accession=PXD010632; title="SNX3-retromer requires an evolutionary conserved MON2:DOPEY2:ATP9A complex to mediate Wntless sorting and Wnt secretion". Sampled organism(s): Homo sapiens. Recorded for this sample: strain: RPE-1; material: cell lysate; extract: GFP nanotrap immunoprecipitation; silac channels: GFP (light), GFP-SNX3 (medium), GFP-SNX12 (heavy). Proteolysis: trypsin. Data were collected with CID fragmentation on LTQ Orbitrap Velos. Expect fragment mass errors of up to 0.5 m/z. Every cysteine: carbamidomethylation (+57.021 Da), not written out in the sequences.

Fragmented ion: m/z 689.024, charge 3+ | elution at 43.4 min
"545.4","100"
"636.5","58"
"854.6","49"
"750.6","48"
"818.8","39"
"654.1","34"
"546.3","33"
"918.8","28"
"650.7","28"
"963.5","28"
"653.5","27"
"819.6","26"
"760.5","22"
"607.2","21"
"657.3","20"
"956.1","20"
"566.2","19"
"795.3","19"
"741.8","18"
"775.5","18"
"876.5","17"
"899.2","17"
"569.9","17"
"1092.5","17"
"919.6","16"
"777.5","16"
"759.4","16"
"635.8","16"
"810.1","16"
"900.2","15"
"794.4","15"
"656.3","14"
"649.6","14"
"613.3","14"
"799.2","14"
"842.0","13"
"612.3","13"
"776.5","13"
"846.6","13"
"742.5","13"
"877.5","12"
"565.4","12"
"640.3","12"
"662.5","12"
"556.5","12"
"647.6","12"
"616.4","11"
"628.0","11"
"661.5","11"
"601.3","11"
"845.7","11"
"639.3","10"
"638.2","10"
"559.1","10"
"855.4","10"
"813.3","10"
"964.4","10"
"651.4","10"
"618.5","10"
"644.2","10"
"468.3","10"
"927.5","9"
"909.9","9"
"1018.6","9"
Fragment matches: y4 468.3, y11++ 636.5, y13++ +ID 750.6, y14++ +H 818.8, y15++ +A 854.6, b5 566.2, b7 +ID 794.4, b17++ 956.1
Peptide matches: {"DLEAHIDSANK(+8.01)NR(+10.01)DEAIK(+8.01)": "99%"}
Mods: a heavy SILAC label on K11, a heavy SILAC label on R13 and a heavy SILAC label on K18
Theoretical neutral mass: 2064.0446 Da
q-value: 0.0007
Protein: Myosin-9 (MYH9, P35579)
Location: 1621-1638
Measured neutral mass: 2064.050 Da